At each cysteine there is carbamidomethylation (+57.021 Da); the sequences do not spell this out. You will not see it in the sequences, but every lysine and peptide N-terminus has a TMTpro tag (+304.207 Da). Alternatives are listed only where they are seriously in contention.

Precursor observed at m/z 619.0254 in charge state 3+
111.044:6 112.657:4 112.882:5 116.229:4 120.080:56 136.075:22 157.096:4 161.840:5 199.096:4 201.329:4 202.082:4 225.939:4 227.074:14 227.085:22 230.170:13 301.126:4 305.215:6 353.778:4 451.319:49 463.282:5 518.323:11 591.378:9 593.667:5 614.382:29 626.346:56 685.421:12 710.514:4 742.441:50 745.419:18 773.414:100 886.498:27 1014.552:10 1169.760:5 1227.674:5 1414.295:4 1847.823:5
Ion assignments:
- b4, 773.414
- imm. F, 120.080
- b3, 626.346
- y4, 742.441
- y1, 451.319
- y2, 614.382
- b5, 886.498
- imm. Y, 136.075
- a4, 745.419
- y3, 685.421
- b6, 1014.552
- whole tag, 305.215
- b2, 463.282
- internal VG, 157.096
Plausible peptides:
1. TGYFLQVGAYK 0.99
Modifications: only the fixed ones
Calculated monoisotopic mass: 1854.0537 Da
Precursor error: +0.4 ppm
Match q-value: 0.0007

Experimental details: The protease here was trypsin. Recorded on Orbitrap Exploris 480. Note that fragments of known charge are reported as if singly charged.